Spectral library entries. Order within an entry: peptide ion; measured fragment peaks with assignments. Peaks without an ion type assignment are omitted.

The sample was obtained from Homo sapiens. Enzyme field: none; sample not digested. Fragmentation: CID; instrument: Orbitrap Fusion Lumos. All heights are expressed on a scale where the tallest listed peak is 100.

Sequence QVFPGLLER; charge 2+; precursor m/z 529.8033
175.1189 3 y1
210.1237 23 b2-H2O
228.1335 6 b2
304.1611 8 y2
342.7050 59 y6 2+
357.1917 24 b3-H2O
358.1754 9 b3-NH3
375.2017 9 b3
416.2393 17 y7 2+
417.2452 31 y3
512.2479 7 b5-NH3
512.3199 10 y4-H2O
587.3505 12 y5
625.3348 15 b6-NH3
684.4037 100 y6
738.4197 7 b7-NH3
831.4714 72 y7
866.4755 5 b8-H2O
Conf.: very high

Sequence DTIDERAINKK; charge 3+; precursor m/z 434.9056
129.1023 1 y1-H2O
147.1128 2 y1
189.0871 11 a2
199.0713 1 b2-H2O
217.0819 11 b2
312.1552 8 b3-H2O
362.8805 1 y9 3+
365.2399 3 y6 2+
389.2504 2 y3
396.5629 4 y10 3+
420.7560 12 y7-H2O 2+
428.9015 2 p-H2O 3+
445.1931 1 b4
478.2696 6 y8-H2O 2+
487.2748 60 y8 2+
534.8118 7 y9-H2O 2+
543.8172 100 y9 2+
573.3726 1 y5
578.8024 2 b10 2+
594.3406 1 y10 2+
Conf.: very high